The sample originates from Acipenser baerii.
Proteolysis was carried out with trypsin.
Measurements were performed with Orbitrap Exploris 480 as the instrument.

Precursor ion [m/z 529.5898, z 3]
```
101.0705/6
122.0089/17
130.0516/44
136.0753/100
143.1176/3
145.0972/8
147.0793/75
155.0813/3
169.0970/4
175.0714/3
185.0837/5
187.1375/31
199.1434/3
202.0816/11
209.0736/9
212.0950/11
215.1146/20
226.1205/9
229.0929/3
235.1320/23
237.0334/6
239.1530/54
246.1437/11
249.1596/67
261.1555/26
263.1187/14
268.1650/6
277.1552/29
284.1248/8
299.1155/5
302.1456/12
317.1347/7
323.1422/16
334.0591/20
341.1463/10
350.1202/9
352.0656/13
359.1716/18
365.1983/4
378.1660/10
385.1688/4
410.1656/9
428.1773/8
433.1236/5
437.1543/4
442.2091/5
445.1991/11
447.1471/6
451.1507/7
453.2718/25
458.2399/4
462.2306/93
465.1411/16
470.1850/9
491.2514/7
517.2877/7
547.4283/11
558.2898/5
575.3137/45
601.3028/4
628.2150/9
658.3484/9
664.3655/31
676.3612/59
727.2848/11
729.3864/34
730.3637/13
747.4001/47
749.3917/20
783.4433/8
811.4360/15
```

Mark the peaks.
y2 +NK = 261.1555, y4 +SN = 462.2306, y5 +L = 575.3137, y6 +T = 676.3612, y7 +A = 747.4001, b2 +LY = 277.1552, b4 +VD = 491.2514, b6 +SC[Methylthio] = 727.2848, y4-NH3 = 445.1991, y5-NH3 = 558.2898, y6-H2O = 658.3484, y7-H2O = 729.3864, y7-H2O 2+ = 365.1983, a2 = 249.1596, int SN = 202.0816, int NN = 229.0929, int SC[Methylthio]I = 350.1202, int DSC[Methylthio] = 352.0656, int YVD = 378.1660, immonium Y = 136.0753

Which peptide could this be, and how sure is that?
LYVDSC[Methylthio]IATLSNNK
Estimated probability: 99%

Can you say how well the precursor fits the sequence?
Against the calculated m/z of 529.5899, the error is -0.3 ppm.

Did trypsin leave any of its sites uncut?
No missed cleavages.

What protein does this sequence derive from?
Zona pellucida sperm-binding protein 3 (ZP3, A0AAD8FWR2, Acipenser oxyrinchus), residues 247 to 260.